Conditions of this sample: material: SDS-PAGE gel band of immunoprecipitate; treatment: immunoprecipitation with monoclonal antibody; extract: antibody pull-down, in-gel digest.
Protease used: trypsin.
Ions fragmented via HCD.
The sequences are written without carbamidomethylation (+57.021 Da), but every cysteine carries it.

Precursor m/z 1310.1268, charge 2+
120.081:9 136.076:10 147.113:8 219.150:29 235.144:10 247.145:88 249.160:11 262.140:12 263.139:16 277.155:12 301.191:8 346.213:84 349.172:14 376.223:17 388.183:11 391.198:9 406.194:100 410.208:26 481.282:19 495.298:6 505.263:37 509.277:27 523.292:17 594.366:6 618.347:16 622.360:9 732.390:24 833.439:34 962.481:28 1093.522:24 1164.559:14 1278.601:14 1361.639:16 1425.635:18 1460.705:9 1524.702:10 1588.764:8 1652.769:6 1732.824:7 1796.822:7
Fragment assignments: y1 +K at 147.113 | y2 +D at 262.140 | y3 +S at 349.172 | y4 +G at 406.194 | y5 +V at 505.263 | y6 +L at 618.347 | y7 +N at 732.390 | y8 +T at 833.439 | y9 +E at 962.481 | y10 +M at 1093.522 | y11 +A at 1164.559 | y12 +N at 1278.601 | y13 +M(ox) at 1425.635 | y14 +V at 1524.702 | y16 +GA at 1652.769 | y18 +GS at 1796.822 | b2 +VF at 247.145 | b3 +V at 346.213 | b4 +Y at 509.277 | b5 +I at 622.360 | y4-H2O at 388.183 | y13-CH4SO at 1361.639 | y14-CH4SO at 1460.705 | y16-CH4SO at 1588.764 | y18-CH4SO at 1732.824 | a2 at 219.150 | a4 at 481.282 | a5 at 594.366 | internal-VY-CO at 235.144 | internal-YI-CO at 249.160 | internal-VY at 263.139 | internal-YI at 277.155 | internal-VYI at 376.223 | internal-YIN at 391.198 | internal-FVY at 410.208 | internal-FVYI at 523.292 | immonium F at 120.081 | immonium Y at 136.076
Potential peptides:
- VFVYINSGSGAVM(ox)NAMETNLVGSDK	99%
Molecular formula: C112H179N29O39S2
Share of listed intensity explained: 98%
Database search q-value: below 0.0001
Order not shown by the fragments: V1-F2, N6-S7, G8-S9, G10-A11